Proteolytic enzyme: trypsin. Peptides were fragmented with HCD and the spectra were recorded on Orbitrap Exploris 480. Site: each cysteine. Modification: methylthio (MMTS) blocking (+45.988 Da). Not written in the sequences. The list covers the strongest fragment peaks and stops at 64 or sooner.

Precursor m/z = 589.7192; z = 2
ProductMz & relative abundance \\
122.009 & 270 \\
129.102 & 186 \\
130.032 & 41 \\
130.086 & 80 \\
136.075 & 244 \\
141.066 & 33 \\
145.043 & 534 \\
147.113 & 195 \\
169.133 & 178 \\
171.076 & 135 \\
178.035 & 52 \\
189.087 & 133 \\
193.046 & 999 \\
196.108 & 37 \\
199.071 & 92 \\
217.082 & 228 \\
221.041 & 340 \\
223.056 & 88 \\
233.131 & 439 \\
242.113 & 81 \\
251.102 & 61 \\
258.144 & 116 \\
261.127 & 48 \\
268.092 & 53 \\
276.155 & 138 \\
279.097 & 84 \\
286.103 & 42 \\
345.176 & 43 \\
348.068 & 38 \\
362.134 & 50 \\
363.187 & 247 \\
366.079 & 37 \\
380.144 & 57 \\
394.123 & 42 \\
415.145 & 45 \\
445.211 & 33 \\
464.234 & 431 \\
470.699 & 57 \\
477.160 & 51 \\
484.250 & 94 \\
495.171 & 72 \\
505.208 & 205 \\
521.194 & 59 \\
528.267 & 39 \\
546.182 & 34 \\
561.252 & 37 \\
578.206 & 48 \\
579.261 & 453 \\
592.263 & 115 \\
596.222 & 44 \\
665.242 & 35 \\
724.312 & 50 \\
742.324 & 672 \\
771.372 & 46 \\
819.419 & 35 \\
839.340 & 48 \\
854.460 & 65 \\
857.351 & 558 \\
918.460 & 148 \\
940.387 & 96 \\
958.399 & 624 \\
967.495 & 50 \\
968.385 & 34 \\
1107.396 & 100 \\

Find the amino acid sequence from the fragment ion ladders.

Since the precursor at m/z 589.7192 has charge 2+, its neutral mass is 1177.424 Da.

From a start of water plus a proton (19.018), the y ions read from the C-terminal end:
y1 147.113: +128.095 = K
y2 276.155: +129.042 = E
y3 363.187: +87.032 = S
y4 464.234: +101.047 = T
y5 579.261: +115.027 = D
y6 742.324: +163.063 = Y
y7 857.351: +115.027 = D
y8 958.399: +101.048 = T
y9 1107.396: +148.997 = C(+45.99)
Taking the last y ion from MH+ leaves 71.04 = A

The peptide comes out as ACTDYDTSEK, calculated mass 1177.427 Da.

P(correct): 0.99
Identified fragments:
193.046,a2
742.324,y6
958.399,y8
857.351,y7
579.261,y5
464.234,y4
221.041,b2
363.187,y3
136.075,imm Y
217.082,TD internal
147.113,y1
129.102,y1-H2O
276.155,y2
171.076,TS-H2O internal
189.087,TS internal
258.144,y2-H2O
1107.396,y9
940.387,y8-H2O
199.071,TD-H2O internal
279.097,DY internal
130.086,y1-NH3
495.171,TDYD internal
251.102,DY-CO internal
380.144,TDY internal
470.699,y8-H2O²⁺
362.134,TDY-H2O internal
724.312,y6-H2O
839.340,y7-H2O
345.176,y3-H2O
394.123,DYD internal
348.068,CTD-H2O internal
561.252,y5-H2O
366.079,CTD internal